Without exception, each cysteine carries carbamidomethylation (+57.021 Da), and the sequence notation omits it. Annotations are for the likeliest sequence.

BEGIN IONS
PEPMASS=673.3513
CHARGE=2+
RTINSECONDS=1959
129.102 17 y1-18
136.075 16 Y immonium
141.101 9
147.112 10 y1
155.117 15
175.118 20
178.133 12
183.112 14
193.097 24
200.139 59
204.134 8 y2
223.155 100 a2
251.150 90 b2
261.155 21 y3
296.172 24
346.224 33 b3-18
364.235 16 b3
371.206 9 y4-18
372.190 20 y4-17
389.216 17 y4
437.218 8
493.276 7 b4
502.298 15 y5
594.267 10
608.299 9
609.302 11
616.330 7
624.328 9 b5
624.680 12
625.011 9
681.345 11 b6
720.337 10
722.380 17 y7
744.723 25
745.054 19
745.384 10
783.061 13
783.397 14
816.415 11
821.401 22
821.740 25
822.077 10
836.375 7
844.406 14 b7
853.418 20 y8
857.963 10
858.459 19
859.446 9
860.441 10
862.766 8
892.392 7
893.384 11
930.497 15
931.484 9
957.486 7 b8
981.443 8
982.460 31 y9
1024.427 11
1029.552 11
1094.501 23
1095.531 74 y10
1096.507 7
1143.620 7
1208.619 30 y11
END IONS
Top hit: HLIEMGYLQGGK
Posterior probability: 0.99
Calculated mass: 1344.6860 Da
Mass error: +1.5 ppm
Bonds covered: 11 of 11
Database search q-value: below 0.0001
Species: Mus musculus
Neutral mass: 1344.688 Da
Residues whose order the peaks leave open: none

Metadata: Species sampled: Mus musculus. Sample details: material: liver; extract: carbamyl-lysine peptide immunoenrichment. Digested with trypsin. Run on Orbitrap Fusion Lumos, fragmented with HCD.